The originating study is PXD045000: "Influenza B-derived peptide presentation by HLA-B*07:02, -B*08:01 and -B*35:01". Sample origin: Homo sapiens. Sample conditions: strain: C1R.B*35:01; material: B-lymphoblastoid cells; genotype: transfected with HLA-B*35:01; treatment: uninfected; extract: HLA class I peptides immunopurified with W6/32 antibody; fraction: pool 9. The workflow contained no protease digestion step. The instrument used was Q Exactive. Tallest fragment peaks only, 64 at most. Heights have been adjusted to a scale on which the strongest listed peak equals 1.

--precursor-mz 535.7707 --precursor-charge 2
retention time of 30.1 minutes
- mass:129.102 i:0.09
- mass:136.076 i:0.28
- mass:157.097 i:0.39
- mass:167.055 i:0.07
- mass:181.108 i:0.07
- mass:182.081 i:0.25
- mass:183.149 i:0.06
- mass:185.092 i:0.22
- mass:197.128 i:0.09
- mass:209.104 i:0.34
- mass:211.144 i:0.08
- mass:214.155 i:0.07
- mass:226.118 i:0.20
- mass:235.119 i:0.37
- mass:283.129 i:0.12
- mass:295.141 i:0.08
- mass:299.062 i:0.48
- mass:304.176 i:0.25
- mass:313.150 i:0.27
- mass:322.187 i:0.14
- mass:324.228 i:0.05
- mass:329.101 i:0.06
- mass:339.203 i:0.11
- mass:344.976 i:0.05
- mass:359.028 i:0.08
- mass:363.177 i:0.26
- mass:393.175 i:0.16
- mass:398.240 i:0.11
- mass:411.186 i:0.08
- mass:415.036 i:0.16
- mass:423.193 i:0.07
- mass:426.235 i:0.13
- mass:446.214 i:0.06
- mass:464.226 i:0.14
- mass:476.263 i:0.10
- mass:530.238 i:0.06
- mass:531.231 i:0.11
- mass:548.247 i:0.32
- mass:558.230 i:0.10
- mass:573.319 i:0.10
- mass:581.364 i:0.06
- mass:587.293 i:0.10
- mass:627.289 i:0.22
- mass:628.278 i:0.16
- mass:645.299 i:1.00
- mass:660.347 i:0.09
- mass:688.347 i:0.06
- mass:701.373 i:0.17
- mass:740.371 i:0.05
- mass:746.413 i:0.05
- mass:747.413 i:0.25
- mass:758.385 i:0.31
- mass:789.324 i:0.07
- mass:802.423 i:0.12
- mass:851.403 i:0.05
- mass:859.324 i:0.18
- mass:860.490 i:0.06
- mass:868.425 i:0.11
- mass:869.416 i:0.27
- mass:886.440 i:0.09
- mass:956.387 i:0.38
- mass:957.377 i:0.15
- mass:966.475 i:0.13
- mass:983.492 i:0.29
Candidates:
#1 SPQIPHQTY - 99%
Molecular formula: C48H71N13O15 | Monoisotopic mass: 1069.5193 Da | Error: +7.1 ppm | Explained intensity: 63% | Bond coverage: 8 of 8 | Taxon: Homo sapiens | Observed mass: 1069.527 Da
Fragment annotation: 645.299 y5, 157.097 a2, 235.119 int PH, 548.247 y4, 758.385 y6, 983.492 y8, 136.076 imm. Y, 313.150 b3, 869.416 y7-NH3, 363.177 int PHQ, 182.081 y1, 627.289 y5-H2O, 185.092 b2, 226.118 int PQ, 701.373 int PQIPHQ, 628.278 y5-NH3, 393.175 y3-H2O, 464.226 int PHQT, 966.475 y8-NH3, 426.235 b4, 283.129 y2, 339.203 int PQI, 398.240 a4, 868.425 y7-H2O, 476.263 int QIPH, 886.440 y7, 660.347 b6, 211.144 int IP, 411.186 y3, 295.141 b3-H2O, 530.238 y4-H2O, 183.149 int IP-CO, 740.371 y6-H2O